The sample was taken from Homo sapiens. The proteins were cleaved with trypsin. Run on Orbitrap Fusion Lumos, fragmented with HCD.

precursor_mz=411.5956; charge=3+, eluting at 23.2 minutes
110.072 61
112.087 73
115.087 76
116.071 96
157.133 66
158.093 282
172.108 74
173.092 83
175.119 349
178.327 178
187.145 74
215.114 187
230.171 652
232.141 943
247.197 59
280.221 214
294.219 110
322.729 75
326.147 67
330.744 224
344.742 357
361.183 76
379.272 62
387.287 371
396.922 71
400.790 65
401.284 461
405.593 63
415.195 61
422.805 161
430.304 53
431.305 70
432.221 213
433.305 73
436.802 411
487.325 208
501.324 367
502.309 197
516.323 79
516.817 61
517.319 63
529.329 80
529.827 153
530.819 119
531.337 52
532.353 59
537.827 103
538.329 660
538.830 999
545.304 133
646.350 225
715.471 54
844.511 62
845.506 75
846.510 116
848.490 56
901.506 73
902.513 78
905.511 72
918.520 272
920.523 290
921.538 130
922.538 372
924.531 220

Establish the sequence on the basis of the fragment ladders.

Precursor: m/z 411.5956; charge: 3+; neutral mass: 1231.765 Da.

y fragments, read from the C-terminus, starting with one water and one proton (19.018):
y1 175.119: +156.101 = R
y2 232.141: +57.022 = G
y3 361.183: +129.042 = E
y4 432.221: +71.038 = A
y5 545.304: +113.083 = L/I
y6 646.350: +101.046 = T
Taking the last y ion from MH+ leaves 586.42 = K(+229.16) with the terminal +229.16

The matching sequence is [TMT6plex]-K[TMT6plex]TIAEGR, which has a calculated mass of 1231.765 Da. Telling L from I takes more than these masses.

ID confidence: 0.99
Fragment matches: 232.141 y2+, 230.171 cleaved tag, 401.284 b3++, 436.802 b4++, 501.324 b5++, 344.742 b2++, 175.119 y1+, 158.093 y1-NH3+, 646.350 y6+, 432.221 y4+, 215.114 y2-NH3+, 545.304 y5+, 294.219 b1++, 361.183 y3+, 112.087 immonium R-NH3, 405.593 precursor-H2O+++, 415.195 y4-NH3+